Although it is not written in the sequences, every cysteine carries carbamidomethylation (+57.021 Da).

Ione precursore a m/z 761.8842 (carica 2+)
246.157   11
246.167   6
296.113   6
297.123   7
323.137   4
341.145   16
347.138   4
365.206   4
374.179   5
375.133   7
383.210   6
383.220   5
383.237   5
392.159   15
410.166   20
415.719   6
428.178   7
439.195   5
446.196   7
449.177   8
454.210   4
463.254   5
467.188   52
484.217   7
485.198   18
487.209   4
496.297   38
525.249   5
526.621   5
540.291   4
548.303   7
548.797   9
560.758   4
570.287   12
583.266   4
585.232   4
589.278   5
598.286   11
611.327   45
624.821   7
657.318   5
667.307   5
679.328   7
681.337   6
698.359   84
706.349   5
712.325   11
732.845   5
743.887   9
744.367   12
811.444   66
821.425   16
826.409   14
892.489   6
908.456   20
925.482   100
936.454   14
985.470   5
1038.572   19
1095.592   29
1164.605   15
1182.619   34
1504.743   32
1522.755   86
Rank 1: (pyro)-QGATSGLNLSDLHAR (confidence 99%)
Modified residues: cyclisation to pyroglutamate on the N-terminus
Chemical formula: C63H103N21O23
Calculated mass: 1521.7536 Da
Matched intensity: 72%
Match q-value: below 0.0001
Neutral mass: 1521.754 Da
Order taken from the database: Q1-T4, A14-R15
Explained peaks:
246.157  y2
323.137  b4-H2O
341.145  b4
365.206  y3-H2O
383.210  y3
410.166  b5-H2O
428.178  b5
463.254  y8^2+
467.188  b6-H2O
485.198  b6
496.297  y4
548.303  y10^2+
570.287  a7
598.286  b7
611.327  y5
681.337  y6-NH3
698.359  y6
712.325  b8
811.444  y7
908.456  y8-NH3
925.482  y8
1038.572  y9
1095.592  y10
1164.605  y11-H2O
1182.619  y11
1522.755  p

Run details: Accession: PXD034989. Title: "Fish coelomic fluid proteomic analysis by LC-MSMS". Proteins were cut into peptides with trypsin. Spectrometer: timsTOF Pro.